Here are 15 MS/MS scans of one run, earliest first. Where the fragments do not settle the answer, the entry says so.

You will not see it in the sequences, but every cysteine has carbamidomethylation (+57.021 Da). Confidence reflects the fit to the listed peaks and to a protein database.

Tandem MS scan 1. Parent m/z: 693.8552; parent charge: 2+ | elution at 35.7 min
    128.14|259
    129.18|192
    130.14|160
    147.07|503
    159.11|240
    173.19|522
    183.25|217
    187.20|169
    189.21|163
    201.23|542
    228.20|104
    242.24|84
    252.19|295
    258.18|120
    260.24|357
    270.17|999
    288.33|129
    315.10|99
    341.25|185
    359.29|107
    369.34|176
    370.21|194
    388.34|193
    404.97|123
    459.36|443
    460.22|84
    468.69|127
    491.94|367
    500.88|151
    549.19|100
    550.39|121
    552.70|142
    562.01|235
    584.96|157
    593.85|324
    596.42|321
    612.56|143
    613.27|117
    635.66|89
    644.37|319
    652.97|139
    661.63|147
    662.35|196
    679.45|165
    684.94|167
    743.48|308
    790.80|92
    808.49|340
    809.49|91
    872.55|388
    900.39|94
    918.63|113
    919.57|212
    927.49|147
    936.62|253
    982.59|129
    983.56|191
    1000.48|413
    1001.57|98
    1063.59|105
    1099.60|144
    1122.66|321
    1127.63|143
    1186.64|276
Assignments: 147.07 is y(1) +K, 388.34 is y(3) +QI, 459.36 is y(4) +A, 596.42 is y(5) +H, 743.48 is y(6) +M[Oxidation], 872.55 is y(7) +E, 1000.48 is y(8) +Q, 1099.60 is y(9) +V, 550.39 is y(9)++, 1186.64 is y(10) +S, 593.85 is y(10)++, 201.23 is b(2) +VT, 288.33 is b(3) +S, 644.37 is b(6) +VQE, 1127.63 is b(10), 242.24 is y(2)-H2O, 983.56 is y(8)-NH3, 183.25 is b(2)-H2O, 270.17 is b(3)-H2O, 369.34 is b(4)-H2O, 173.19 is a(2), 359.29 is a(4), 260.24 is y(2) or a(3), 370.21 is y(3)-H2O or b(4)-NH3, 684.94 is prec-H2O++, 460.22 is y(4) 13C, 1001.57 is y(8) 13C
Assignment: VTSVQEM[Oxidation]HAQIK
Confidence in the match: 0.99
Alternatives: -
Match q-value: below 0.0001; Order not shown by the fragments: V1-T2

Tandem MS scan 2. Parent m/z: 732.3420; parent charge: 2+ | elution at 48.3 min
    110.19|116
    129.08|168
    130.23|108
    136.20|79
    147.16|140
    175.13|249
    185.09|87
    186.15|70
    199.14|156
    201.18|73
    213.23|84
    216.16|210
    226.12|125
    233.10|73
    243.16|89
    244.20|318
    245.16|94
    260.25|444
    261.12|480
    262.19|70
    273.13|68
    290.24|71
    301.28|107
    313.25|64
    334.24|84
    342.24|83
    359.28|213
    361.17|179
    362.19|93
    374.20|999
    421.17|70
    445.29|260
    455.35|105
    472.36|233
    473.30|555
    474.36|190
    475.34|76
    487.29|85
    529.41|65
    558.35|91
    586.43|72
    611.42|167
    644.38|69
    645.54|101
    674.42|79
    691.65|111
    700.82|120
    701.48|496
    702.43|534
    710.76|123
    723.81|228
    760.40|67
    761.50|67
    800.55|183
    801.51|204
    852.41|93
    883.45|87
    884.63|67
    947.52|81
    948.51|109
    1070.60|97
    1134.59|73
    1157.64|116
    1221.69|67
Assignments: 175.13 is y(1) +R, 290.24 is y(2) +D, 361.17 is y(3) +A, 474.36 is y(4) +I, 644.38 is y(6) +GL, 701.48 is y(7) +G, 800.55 is y(8) +V, 947.52 is y(9) +M[Oxidation], 244.20 is b(2) +NE, 273.13 is y(2)-NH3, 226.12 is b(2)-H2O, 313.25 is b(3)-H2O, 1157.64 is b(12)-NH3, 216.16 is a(2), 475.34 is y(4) 13C
Assignment: NESGEM[Oxidation]VGGLIADR
Confidence in the match: 0.99
Alternatives: -
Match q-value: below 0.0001; Order not shown by the fragments: N1-E2, S3-E5, G9-L10

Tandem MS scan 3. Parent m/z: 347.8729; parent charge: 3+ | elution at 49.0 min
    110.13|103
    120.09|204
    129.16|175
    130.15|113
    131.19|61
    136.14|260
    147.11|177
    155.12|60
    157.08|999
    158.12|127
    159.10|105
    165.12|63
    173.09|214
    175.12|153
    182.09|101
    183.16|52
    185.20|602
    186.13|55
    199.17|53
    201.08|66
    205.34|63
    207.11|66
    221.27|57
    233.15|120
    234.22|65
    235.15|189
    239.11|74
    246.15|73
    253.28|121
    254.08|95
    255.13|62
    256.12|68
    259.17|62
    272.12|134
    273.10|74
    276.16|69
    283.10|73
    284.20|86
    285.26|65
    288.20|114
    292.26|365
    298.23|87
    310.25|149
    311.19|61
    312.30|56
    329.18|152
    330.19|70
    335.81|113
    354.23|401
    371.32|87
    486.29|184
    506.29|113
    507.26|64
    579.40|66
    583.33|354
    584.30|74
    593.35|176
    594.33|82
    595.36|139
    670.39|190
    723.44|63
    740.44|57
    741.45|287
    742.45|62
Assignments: 147.11 is y(1) +K, 272.12 is b(2) +RD, 583.33 is b(5) +VVI, 292.26 is b(5)++, 670.39 is b(6) +S, 335.81 is b(6)++, 741.45 is b(7) +A, 284.20 is y(3)-NH3, 723.44 is b(7)-H2O, 129.16 is a(1), 354.23 is y(4)-H2O or b(3)-NH3, 371.32 is b(7)++ or b(3), 584.30 is b(5) 13C, 742.45 is b(7) 13C
Assignment: RDVVISAPGK
Confidence in the match: 0.99
Alternatives: -
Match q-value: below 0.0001; Order not shown by the fragments: R1-D2, V3-I5, P8-G9

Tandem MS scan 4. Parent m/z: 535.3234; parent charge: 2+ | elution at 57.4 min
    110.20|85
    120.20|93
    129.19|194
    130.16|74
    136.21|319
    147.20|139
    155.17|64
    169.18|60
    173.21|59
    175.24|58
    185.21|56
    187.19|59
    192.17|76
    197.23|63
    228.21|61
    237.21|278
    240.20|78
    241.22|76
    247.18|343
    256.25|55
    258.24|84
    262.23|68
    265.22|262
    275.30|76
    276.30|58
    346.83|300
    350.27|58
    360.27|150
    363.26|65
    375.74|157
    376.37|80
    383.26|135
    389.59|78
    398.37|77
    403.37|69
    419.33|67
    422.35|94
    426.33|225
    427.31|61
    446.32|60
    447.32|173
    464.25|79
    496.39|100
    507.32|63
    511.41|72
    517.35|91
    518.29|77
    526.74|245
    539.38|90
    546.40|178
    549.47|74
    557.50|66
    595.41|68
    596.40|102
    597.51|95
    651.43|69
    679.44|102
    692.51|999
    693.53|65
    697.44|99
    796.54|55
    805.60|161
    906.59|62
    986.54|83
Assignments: 147.20 is y(1) +K, 383.26 is y(3) +HV, 496.39 is y(4) +L, 595.41 is y(5) +V, 692.51 is y(6) +P, 346.83 is y(6)++, 805.60 is y(7) +I, 403.37 is y(7)++, 906.59 is y(8) +T, 265.22 is b(2) +YT, 129.19 is y(1)-H2O, 228.21 is y(2)-H2O, 247.18 is b(2)-H2O, 360.27 is b(3)-H2O, 237.21 is a(2), 350.27 is a(3), 447.32 is a(4), 546.40 is a(5), 796.54 is a(7), 110.20 is immonium H, 693.53 is y(6) 13C
Assignment: YTIPVLHVK
Confidence in the match: 0.65
Alternatives: YTLPVLHVK (0.30)
I/L variants: identical fragment masses.

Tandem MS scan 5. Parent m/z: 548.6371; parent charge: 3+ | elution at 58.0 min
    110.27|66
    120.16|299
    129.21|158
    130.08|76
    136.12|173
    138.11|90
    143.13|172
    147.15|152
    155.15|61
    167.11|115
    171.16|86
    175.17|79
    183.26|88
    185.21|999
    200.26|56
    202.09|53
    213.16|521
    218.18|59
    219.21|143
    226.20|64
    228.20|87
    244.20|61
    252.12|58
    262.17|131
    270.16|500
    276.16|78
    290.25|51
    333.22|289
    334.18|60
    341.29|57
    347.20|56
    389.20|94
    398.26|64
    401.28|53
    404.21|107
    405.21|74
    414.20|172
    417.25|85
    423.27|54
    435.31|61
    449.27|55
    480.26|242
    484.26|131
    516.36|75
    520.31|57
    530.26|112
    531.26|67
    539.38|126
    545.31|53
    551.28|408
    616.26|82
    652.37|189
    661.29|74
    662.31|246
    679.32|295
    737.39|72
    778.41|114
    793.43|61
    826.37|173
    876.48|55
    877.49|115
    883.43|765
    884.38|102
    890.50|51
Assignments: 147.15 is y(1) +K, 218.18 is y(2) +A, 414.20 is y(4) +PV, 793.43 is y(7) +TYD, 652.37 is y(12)++, 737.39 is y(14)++ +GL, 171.16 is b(2) +AV, 228.20 is b(3) +G, 341.29 is b(4) +L, 616.26 is b(12)++, 417.25 is b(9)-H2O++, 143.13 is a(2), 136.12 is immonium Y
Assignment: AVGLPGDKITYDPVAK
Confidence in the match: 0.90
Alternatives: -
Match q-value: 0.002; Order not shown by the fragments: A1-V2, P5-I9, T10-D12, P13-V14

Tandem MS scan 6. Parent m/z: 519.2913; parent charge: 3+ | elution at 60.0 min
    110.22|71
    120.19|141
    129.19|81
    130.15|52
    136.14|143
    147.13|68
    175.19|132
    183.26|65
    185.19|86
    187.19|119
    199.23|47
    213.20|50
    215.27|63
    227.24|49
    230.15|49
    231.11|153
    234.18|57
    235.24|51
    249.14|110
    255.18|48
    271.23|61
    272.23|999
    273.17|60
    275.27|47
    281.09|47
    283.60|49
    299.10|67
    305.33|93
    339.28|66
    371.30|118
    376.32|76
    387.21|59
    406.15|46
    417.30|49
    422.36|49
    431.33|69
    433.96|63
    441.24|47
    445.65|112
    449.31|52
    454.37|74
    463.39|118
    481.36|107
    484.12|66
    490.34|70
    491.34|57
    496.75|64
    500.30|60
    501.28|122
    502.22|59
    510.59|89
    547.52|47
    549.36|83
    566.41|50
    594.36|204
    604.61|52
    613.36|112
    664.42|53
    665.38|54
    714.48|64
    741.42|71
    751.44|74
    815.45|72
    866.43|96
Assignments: 175.19 is y(1) +R, 272.23 is y(2) +P, 387.21 is y(3) +D, 500.30 is y(4) +I, 613.36 is y(5) +L, 714.48 is y(6) +T, 815.45 is y(7) +T, 271.23 is b(3) +GGR, 136.14 is b(3)++, 594.36 is b(6) +PLL, 741.42 is b(7) +M[Oxidation], 371.30 is b(7)++, 255.18 is y(2)-NH3, 463.39 is b(9)-H2O++ or b(5)-H2O, 481.36 is b(5) or y(12)+++
Assignment: GGRPLLM[Oxidation]TTLIDPR
Confidence in the match: 0.99
Alternatives: -
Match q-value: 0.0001; Order not shown by the fragments: G1-R3, P4-L6

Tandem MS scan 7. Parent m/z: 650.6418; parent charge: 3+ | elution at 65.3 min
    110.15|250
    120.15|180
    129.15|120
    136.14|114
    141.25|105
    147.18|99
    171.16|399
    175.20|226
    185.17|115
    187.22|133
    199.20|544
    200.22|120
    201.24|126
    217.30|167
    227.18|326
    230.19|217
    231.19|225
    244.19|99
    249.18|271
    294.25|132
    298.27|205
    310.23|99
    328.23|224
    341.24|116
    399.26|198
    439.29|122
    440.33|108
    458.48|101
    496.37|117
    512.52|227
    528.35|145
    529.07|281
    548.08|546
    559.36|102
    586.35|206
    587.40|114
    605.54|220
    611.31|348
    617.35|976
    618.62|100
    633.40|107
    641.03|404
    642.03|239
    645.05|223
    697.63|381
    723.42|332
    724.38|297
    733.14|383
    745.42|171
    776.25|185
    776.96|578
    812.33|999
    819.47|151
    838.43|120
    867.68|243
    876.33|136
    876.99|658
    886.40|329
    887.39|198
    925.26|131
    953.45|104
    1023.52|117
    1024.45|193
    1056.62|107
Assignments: 175.20 is y(1) +R, 439.29 is y(3) +TY, 586.35 is y(4) +F, 723.42 is y(5) +H, 886.40 is y(6) +Y, 1023.52 is y(7) +H, 548.08 is y(8)++ +A, 641.03 is y(10)++ +AD, 697.63 is y(11)++ +L, 733.14 is y(12)++ +A, 812.33 is y(14)++ +AS, 876.33 is y(15)++ +E, 925.26 is y(16)++ +P, 617.35 is y(16)+++, 199.20 is b(2) +TP, 328.23 is b(3) +E, 399.26 is b(4) +A, 310.23 is b(3)-H2O, 838.43 is b(9)-H2O, 171.16 is a(2), 605.54 is y(9)++ or b(12)-H2O++, 645.05 is prec-H2O+++, 110.15 is immonium H, 120.15 is immonium F, 136.14 is immonium Y, 887.39 is y(6) 13C
Assignment: TPEASALADAHYHFTYR
Confidence in the match: 0.99
Alternatives: -
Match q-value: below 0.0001; Order not shown by the fragments: A8-D9, T15-Y16

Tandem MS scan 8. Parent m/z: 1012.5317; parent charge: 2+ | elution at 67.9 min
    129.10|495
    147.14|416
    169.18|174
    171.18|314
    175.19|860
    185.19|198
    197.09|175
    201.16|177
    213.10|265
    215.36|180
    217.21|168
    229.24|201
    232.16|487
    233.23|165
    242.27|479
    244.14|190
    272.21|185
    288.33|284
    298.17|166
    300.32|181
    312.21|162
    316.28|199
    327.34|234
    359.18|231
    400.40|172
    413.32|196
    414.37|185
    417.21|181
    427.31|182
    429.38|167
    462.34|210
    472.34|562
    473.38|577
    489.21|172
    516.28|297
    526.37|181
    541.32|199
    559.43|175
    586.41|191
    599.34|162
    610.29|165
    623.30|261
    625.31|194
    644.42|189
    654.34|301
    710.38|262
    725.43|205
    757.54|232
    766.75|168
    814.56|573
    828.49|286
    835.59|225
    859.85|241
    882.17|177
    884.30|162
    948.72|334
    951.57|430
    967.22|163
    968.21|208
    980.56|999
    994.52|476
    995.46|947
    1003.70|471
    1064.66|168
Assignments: 175.19 is y(1) +R, 417.21 is y(3) +LE, 516.28 is y(4) +V, 644.42 is y(5) +Q, 757.54 is y(6) +L, 814.56 is y(7) +G, 951.57 is y(8) +H, 1064.66 is y(9) +L, 835.59 is y(16)++, 171.18 is b(2) +VA, 242.27 is b(3) +A, 610.29 is b(7)-H2O, 327.34 is a(4), 1003.70 is prec-H2O++
Assignment: VAALGSEAGGM[Oxidation]LHGLQVLER
Confidence in the match: 0.99
Alternatives: -
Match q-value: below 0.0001; Order not shown by the fragments: V1-A2, G5-M11, L18-E19

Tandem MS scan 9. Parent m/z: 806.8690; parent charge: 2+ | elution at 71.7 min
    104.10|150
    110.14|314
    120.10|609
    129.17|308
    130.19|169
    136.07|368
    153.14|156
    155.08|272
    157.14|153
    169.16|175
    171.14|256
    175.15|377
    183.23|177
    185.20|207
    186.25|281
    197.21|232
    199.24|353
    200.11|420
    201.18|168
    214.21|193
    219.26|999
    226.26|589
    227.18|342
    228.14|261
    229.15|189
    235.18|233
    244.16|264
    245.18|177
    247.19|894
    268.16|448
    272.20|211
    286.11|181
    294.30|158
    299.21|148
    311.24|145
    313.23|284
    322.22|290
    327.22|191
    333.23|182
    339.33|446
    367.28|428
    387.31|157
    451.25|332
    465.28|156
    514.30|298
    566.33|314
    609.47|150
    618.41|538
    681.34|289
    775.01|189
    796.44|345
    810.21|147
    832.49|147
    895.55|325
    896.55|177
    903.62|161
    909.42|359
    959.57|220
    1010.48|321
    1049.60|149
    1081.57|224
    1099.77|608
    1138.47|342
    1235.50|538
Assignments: 175.15 is y(1) +R, 322.22 is y(2) +F, 451.25 is y(3) +E, 566.33 is y(4) +D, 681.34 is y(5) +D, 796.44 is y(6) +D, 909.42 is y(7) +L, 1010.48 is y(8) +T, 1081.57 is y(9) +A, 1138.47 is y(10) +G, 1235.50 is y(11) +P, 618.41 is y(11)++, 247.19 is b(2) +FV, 157.14 is y(1)-H2O, 609.47 is y(11)-H2O++, 514.30 is b(5)-H2O, 219.26 is a(2), 104.10 is immonium M
Assignment: FVMPGATLDDDEFR
Confidence in the match: 0.99
Alternatives: -
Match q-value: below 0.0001; Order not shown by the fragments: F1-V2

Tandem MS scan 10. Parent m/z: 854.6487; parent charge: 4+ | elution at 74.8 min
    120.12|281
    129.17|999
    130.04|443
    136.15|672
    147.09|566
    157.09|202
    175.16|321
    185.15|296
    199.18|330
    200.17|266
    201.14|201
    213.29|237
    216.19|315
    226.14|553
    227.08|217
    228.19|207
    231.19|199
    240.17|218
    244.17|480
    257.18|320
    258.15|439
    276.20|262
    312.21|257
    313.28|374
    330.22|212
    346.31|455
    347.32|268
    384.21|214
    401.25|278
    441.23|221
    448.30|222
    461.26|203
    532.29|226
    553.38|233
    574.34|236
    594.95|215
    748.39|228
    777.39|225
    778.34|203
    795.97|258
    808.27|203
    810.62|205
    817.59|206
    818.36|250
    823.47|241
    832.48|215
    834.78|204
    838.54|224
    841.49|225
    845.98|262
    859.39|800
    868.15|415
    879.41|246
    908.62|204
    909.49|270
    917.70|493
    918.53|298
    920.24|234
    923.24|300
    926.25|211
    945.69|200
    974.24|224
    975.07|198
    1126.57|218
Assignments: 147.09 is y(1) +K, 346.31 is y(3) +AQ, 461.26 is y(4) +D, 231.19 is y(4)++, 532.29 is y(5) +A, 808.27 is y(7) +M[Oxidation]E, 923.24 is y(8) +D, 841.49 is y(15)++, 244.17 is b(2) +EN, 868.15 is b(16)++, 917.70 is b(17)++ +V, 1126.57 is b(21)++, 129.17 is y(1)-H2O, 257.18 is y(2)-H2O, 226.14 is b(2)-H2O, 441.23 is b(4)-H2O, 823.47 is b(15)-H2O++, 908.62 is b(17)-H2O++, 216.19 is a(2), 832.48 is b(15)++ or y(15)-H2O++
Assignment: ENSQEAHEAIRPSDVAVMAESLKDM[Oxidation]EADAQK
Confidence in the match: 0.85
Alternatives: -
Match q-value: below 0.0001; Order not shown by the fragments: E1-N2, S3-A16, M18-S21, L22-K23, M25-E26, A29-Q30

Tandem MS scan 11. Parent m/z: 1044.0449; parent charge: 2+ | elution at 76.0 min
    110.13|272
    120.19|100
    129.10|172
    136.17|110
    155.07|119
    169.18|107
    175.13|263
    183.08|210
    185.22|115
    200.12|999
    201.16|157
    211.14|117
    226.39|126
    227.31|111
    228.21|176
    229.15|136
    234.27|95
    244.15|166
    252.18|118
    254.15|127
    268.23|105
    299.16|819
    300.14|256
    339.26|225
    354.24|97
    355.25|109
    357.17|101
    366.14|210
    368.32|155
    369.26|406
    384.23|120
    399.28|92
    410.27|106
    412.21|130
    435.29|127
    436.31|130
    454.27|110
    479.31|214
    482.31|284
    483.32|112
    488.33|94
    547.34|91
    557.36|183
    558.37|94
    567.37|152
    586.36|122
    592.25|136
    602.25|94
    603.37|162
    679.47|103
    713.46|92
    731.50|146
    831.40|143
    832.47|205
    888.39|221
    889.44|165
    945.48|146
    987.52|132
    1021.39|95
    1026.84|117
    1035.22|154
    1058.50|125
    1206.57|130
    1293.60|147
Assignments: 175.13 is y(1) +R, 435.29 is y(3) +FI, 1021.39 is y(9), 1206.57 is y(12) +GGA, 1293.60 is y(13) +S, 987.52 is y(20)++, 211.14 is b(2) +LP, 268.23 is b(3) +G, 482.31 is b(5) +VD, 183.08 is a(2), 339.26 is a(4), 454.27 is a(5), 567.37 is a(6), 1035.22 is prec-H2O++, 120.19 is immonium F, 483.32 is b(5) 13C
Assignment: LPGVDIAQSGGAGQNSSIFIR
Confidence in the match: 0.90
Alternatives: -
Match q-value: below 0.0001; Order not shown by the fragments: V4-D5, I6-Q8, G10-A12, G13-I18, F19-I20

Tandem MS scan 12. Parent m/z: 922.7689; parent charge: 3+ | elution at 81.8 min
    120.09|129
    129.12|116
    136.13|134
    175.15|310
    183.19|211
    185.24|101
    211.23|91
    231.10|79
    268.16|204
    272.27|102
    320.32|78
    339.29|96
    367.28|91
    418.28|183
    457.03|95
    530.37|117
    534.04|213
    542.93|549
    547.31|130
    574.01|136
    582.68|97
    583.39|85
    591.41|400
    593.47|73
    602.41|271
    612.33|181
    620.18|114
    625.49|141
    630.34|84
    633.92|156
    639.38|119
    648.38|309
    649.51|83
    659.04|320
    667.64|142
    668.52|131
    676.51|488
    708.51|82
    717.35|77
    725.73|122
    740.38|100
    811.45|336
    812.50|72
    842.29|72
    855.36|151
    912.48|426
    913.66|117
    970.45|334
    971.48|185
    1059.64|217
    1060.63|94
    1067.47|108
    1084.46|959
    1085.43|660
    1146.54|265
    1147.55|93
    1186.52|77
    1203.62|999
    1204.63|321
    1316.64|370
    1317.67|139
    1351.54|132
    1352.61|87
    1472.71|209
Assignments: 175.15 is y(1) +R, 418.28 is y(3) +KD, 547.31 is y(4) +E, 648.38 is y(5) +T, 811.45 is y(6) +Y, 912.48 is y(7) +T, 457.03 is y(7)++, 1059.64 is y(8) +F, 1146.54 is y(9) +S, 574.01 is y(9)++, 1203.62 is y(10) +G, 602.41 is y(10)++, 1316.64 is y(11) +I, 659.04 is y(11)++, 708.51 is y(12)++ +V, 1472.71 is y(13) +G, 842.29 is y(15)++ +PL, 320.32 is b(2) +YR, 612.33 is b(4) +YE, 740.38 is b(5) +Q, 855.36 is b(6) +D, 970.45 is b(7) +D, 1084.46 is b(8) +N, 542.93 is b(8)++, 591.41 is b(9)++ +P, 1351.54 is b(11) +LG, 676.51 is b(11)++, 725.73 is b(12)++ +V, 272.27 is y(2)-H2O, 630.34 is y(5)-H2O, 1186.52 is y(10)-NH3, 1067.47 is b(8)-NH3, 530.37 is y(8)++ or y(4)-NH3, 120.09 is immonium F, 136.13 is immonium Y, 649.51 is y(5) 13C, 812.50 is y(6) 13C, 913.66 is y(7) 13C, 971.48 is b(7) 13C, 1060.63 is y(8) 13C, 1085.43 is b(8) 13C, 1147.55 is y(9) 13C, 1204.63 is y(10) 13C, 1317.67 is y(11) 13C, 1352.61 is b(11) 13C
Assignment: YRYEQDDNPLGVIGSFTYTEKDR
Confidence in the match: 0.99
Alternatives: -
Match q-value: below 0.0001; Order not shown by the fragments: Y1-R2, Y3-E4, K21-D22

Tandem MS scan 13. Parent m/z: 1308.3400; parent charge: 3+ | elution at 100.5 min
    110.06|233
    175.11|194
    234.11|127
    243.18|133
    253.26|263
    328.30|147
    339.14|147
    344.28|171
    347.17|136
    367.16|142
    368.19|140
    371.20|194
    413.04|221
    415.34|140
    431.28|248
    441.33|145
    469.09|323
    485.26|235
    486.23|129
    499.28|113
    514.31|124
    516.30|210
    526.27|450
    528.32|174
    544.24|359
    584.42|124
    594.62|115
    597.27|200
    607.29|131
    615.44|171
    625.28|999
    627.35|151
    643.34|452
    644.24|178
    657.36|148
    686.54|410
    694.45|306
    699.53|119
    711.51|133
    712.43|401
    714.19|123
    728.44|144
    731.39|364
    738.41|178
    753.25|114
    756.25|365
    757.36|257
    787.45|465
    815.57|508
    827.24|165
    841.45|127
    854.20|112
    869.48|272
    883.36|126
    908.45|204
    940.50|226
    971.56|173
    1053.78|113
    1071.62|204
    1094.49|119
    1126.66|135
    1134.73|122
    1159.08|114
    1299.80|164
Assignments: 234.11 is y(2) +SK, 371.20 is y(3) +H, 485.26 is y(4) +N, 243.18 is y(4)++, 584.42 is y(5) +V, 731.39 is y(6) +F, 815.57 is y(14)++, 1094.49 is y(30)+++, 431.28 is b(4), 544.24 is b(5) +L, 643.34 is b(6) +V, 756.25 is b(7) +L, 869.48 is b(8) +I, 940.50 is b(9) +A, 526.27 is b(5)-H2O, 625.28 is b(6)-H2O, 738.41 is b(7)-H2O, 728.44 is a(7), 841.45 is a(8), 110.06 is immonium H, 644.24 is b(6) 13C
Assignment: EADDLVLIALNKPVGIVSTTEDGERDNIVDFVNHSK
Confidence in the match: 0.90
Alternatives: -
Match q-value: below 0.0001; Order not shown by the fragments: E1-D4, L10-D22, G23-D30, S35-K36

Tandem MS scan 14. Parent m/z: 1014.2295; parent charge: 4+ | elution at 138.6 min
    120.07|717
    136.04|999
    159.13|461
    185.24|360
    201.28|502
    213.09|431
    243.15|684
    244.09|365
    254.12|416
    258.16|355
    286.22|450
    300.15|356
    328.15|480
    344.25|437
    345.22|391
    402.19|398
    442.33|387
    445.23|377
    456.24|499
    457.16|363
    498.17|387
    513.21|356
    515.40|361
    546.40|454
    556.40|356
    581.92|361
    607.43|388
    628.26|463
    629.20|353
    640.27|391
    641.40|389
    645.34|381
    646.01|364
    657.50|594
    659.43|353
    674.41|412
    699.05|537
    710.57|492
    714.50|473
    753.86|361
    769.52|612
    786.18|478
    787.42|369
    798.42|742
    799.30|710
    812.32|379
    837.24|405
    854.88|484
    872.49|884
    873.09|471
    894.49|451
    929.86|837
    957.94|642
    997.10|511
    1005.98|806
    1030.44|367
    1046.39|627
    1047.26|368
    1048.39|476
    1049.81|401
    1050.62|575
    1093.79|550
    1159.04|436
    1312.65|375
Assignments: 546.40 is y(5), 659.43 is y(6) +L, 1030.44 is y(9) +HAY, 1312.65 is y(12) +GPQ, 1093.79 is y(21)++, 300.15 is b(3) +APM, 120.07 is immonium F, 136.04 is immonium Y
Assignment: APMM[Oxidation]QTADGQIEESYSISAGLDFPSVGPQHAYLNSIGR
Confidence in the match: 0.70
Alternatives: APM[Oxidation]MQTADGQIEESYSISAGLDFPSVGPQHAYLNSIGR (0.20)
The doubt is over which residue is modified.

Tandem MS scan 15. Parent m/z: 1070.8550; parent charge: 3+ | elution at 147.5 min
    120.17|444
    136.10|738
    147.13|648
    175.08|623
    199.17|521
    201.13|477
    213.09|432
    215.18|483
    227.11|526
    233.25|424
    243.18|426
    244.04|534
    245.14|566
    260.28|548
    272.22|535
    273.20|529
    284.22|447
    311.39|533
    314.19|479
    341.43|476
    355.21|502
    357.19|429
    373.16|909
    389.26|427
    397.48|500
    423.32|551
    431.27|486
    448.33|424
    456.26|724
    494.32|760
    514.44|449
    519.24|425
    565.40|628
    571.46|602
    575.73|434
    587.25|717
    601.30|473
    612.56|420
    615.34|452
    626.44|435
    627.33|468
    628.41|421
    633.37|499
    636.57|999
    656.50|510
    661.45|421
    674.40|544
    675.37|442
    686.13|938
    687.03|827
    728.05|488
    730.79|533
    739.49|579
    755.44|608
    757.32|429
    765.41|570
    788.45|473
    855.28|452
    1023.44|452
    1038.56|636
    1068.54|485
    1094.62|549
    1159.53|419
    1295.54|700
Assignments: 147.13 is y(1) +K, 260.28 is y(2) +I, 423.32 is y(3) +Y, 494.32 is y(4) +A, 565.40 is y(5) +A, 636.57 is y(6) +A, 765.41 is y(7) +E, 1023.44 is y(9) +EE, 1094.62 is y(10) +A, 1295.54 is y(13) +GGS, 389.26 is b(3) +LFQ, 633.37 is b(5) +ED, 1159.53 is b(10), 615.34 is b(5)-H2O, 233.25 is a(2), 120.17 is immonium F, 136.10 is immonium Y
Assignment: LFQEDPQTEAIVMIGEIGGSAEEEAAAYIK selected as M+1
Confidence in the match: 0.90
Alternatives: -
Order not shown by the fragments: L1-Q3, E4-D5, P6-A10, I11-I17, G18-S20

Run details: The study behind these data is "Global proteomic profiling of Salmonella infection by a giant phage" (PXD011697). Conditions of this sample: organism: Salmonella enterica serovar Typhimurium; material: cells; medium: M9CA medium with glucose. The protein sample was treated with trypsin for digestion. Acquired on Orbitrap Fusion Lumos. Fragment masses are of low resolution, good to about 0.5 m/z.